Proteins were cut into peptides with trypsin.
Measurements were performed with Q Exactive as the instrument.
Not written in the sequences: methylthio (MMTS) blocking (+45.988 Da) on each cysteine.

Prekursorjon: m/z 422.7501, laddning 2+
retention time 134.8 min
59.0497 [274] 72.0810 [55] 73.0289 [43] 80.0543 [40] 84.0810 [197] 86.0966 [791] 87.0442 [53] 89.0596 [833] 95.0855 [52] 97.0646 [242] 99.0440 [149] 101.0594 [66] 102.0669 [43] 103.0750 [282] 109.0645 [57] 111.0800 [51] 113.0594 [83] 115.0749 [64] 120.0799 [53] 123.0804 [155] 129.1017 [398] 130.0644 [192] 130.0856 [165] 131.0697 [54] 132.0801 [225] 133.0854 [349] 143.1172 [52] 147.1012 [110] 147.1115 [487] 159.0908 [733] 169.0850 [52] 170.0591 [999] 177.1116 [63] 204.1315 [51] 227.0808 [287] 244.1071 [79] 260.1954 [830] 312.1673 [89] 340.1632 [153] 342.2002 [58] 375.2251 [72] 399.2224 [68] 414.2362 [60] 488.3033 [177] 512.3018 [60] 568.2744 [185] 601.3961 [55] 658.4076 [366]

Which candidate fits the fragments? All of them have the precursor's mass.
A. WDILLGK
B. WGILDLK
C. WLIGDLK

It's B: WGILDLK.

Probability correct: 99%
Matched peaks: y(1) at 147.1115, y(2) at 260.1954, y(3) at 375.2251, y(4) at 488.3033, y(5) at 601.3961, y(6) at 658.4076, b(2) at 244.1071, y(1)-H2O at 129.1017, y(1)-NH3 at 130.0856, prec-NH3²⁺ at 414.2362, int ILD at 342.2002, int GILD at 399.2224, immonium K-NH3 at 84.0810, immonium L/I at 86.0966, immonium W at 159.0908